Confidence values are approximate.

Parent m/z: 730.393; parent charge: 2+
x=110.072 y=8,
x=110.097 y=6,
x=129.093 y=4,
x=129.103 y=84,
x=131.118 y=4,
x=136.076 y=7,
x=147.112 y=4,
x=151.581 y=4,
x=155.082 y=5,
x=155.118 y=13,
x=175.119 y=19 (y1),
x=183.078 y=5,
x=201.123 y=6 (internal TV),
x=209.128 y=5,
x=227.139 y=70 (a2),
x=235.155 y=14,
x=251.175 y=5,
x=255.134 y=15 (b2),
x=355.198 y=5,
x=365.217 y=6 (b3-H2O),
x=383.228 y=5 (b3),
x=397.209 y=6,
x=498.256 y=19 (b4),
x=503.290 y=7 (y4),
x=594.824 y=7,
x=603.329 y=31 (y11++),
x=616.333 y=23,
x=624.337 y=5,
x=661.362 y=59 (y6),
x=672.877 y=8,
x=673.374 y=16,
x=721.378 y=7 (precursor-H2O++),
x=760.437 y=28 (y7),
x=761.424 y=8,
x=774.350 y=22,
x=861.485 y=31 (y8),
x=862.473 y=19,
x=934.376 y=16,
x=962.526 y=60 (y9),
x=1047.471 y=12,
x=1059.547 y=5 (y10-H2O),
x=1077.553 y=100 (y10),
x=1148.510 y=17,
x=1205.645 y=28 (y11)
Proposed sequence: [Delta:H(2)C(2)]-DIKDTTVGTLSQR (prob. 60%)

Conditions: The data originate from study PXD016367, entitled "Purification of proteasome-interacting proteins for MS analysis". Sampled organism(s): Homo sapiens. The sample: strain: HCT116; material: cells; genotype: PSMD6-EGFP-3xFLAG knock-in (homozygous); treatment: formaldehyde cross-linking 0.2%; extract: anti-FLAG pull-down, FLAG peptide elution. The proteins underwent trypsin digestion. The measurements used Q Exactive as the mass spectrometer and HCD for fragmentation.